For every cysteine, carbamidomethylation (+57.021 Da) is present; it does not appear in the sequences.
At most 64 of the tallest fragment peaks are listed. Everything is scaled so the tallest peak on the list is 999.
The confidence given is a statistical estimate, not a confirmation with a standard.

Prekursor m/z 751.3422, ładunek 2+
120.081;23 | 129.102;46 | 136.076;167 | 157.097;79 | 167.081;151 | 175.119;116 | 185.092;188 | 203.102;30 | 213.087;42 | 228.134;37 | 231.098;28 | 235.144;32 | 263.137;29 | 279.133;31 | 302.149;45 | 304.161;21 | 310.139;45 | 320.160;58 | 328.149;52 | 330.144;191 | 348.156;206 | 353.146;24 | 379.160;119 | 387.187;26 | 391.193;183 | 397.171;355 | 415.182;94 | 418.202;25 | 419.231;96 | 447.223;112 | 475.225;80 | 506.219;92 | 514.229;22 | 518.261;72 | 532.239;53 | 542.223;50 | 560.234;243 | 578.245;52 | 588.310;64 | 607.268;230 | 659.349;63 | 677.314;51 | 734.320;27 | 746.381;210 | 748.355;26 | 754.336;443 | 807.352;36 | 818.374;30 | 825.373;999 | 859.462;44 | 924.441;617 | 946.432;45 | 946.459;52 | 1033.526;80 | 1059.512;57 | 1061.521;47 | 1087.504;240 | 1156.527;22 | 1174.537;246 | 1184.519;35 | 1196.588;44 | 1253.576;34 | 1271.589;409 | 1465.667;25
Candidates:
  (fo)-TTPSYVAFTDSER 0.80
  T(fo)TPSYVAFTDSER 0.05
  TT(fo)PSYVAFTDSER 0.05
Localization is not certain.
Precursor neutral mass: 1500.670 Da
Identified fragments, taking the likeliest candidate: 120.081 imm. F; 136.076 imm. Y; 157.097 internal PS-CO; 167.081 internal PS-H2O; 175.119 y1; 185.092 internal PS; 203.102 a2; 213.087 b2-H2O; 231.098 b2; 235.144 internal YV-CO; 263.137 internal YV; 302.149 internal AFT-H2O; 304.161 y2; 310.139 b3-H2O; 320.160 internal AFT; 328.149 b3; 330.144 internal PSY-H2O; 348.156 internal PSY; 387.187 a4; 391.193 y3; 397.171 b4-H2O; 415.182 b4; 419.231 internal VAFT; 447.223 internal PSYV; 506.219 y4; 518.261 internal PSYVA; 560.234 b5-H2O; 578.245 b5; 607.268 y5; 677.314 b6; 748.355 b7; 754.336 y6; 825.373 y7; 924.441 y8; 1087.504 y9; 1156.527 y10-H2O; 1174.537 y10; 1253.576 y11-H2O; 1271.589 y11

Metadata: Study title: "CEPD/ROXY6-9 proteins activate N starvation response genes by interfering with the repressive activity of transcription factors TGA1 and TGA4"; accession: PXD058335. The material is from Arabidopsis thaliana. Sample conditions: strain: Col-0; material: root; treatment: biotin 150 µM, 1 h; extract: streptavidin pull-down of biotinylated proteins. Protein cleavage by trypsin. The instrument used was Q Exactive HF. Fragment m/z values are singly charged equivalents where a charge could be assigned, and as recorded otherwise.